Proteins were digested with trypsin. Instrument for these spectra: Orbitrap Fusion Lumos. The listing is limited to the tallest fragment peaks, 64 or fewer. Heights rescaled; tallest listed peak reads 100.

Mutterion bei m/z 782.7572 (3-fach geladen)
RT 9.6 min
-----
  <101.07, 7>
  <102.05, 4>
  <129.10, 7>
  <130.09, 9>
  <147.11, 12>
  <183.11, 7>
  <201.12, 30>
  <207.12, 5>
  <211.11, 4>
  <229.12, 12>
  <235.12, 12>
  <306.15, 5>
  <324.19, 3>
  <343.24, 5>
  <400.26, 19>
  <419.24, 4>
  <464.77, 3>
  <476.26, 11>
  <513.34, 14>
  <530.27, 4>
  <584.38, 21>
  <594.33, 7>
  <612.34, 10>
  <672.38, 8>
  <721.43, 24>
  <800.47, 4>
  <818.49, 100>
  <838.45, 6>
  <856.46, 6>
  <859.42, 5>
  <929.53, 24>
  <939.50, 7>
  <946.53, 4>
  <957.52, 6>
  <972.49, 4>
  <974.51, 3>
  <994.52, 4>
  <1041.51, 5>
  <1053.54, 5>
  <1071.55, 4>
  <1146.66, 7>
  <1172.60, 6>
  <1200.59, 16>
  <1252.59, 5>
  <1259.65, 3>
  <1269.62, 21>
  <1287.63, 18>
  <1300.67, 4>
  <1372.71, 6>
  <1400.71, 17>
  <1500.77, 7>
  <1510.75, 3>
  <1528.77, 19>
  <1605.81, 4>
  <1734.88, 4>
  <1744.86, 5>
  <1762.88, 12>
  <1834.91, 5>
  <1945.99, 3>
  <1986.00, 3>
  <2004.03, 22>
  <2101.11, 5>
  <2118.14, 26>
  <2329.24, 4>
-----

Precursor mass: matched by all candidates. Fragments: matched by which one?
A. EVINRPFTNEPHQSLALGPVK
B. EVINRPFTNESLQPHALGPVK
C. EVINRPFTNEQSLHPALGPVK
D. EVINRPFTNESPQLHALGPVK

The answer is B, EVINRPFTNESLQPHALGPVK.

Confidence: very strong, 99%
Matched peaks: 818.49 y(8), 201.12 a(2), 2118.14 y(19), 929.53 y(9)-NH3, 721.43 y(7), 2004.03 b(18), 584.38 y(6), 1269.62 b(11)-H2O, 1528.77 b(13), 400.26 y(4), 1287.63 b(11), 1400.71 b(12), 1200.59 b(10), 513.34 y(5), 147.11 y(1), 1762.88 b(15), 235.12 int(PH), 229.12 b(2), 476.26 int(LQPH), 612.34 b(5), 130.09 y(1)-NH3, 101.07 Imm-Q, 594.33 b(5)-H2O, 1500.77 a(13), 1146.66 y(11), 129.10 y(1)-H2O, 939.50 b(8)-H2O, 1372.71 y(13)-NH3, 1172.60 a(10), 957.52 b(8), 856.46 b(7), 838.45 b(7)-H2O, 207.12 int(PH-CO), 1053.54 b(9)-H2O, 1744.86 b(15)-H2O, 306.15 int(PHA), 343.24 y(3), 1071.55 b(9), 419.24 int(PHAL), 1734.88 a(15), 211.11 b(2)-H2O, 102.05 a(1), 994.52 y(18)-NH3++, 1986.00 b(18)-H2O, 1510.75 b(13)-H2O, 324.19 b(3)-H2O